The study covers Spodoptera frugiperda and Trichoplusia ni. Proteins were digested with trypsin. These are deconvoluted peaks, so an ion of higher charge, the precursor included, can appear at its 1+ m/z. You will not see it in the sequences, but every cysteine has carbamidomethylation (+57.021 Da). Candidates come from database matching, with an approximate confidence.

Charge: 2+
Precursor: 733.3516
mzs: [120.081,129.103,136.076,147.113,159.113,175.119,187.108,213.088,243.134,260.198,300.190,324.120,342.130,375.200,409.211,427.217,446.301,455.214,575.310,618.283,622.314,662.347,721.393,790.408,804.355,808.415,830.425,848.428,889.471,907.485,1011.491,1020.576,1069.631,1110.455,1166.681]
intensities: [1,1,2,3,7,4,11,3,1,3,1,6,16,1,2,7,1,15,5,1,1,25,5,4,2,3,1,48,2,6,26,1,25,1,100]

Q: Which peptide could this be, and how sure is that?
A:
- [-17.0265]-QTELYWSSLAER, 99%

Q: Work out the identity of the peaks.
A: 175.12 y1, 375.20 y3, 575.31 y5, 662.35 y6, 848.43 y7, 1011.49 y8, 213.09 b2, 342.13 b3, 455.21 b4, 618.28 b5, 804.36 b6, 830.43 y7-H2O, 324.12 b3-H2O, 427.22 a4, 243.13 internal EL, 136.08 immonium Y

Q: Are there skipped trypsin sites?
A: No missed sites.

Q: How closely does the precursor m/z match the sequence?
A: Compared with the calculated m/z (733.3515), the error amounts to +0.1 ppm.

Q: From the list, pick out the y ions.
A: y1, y3, y5, y6, y7 and y8.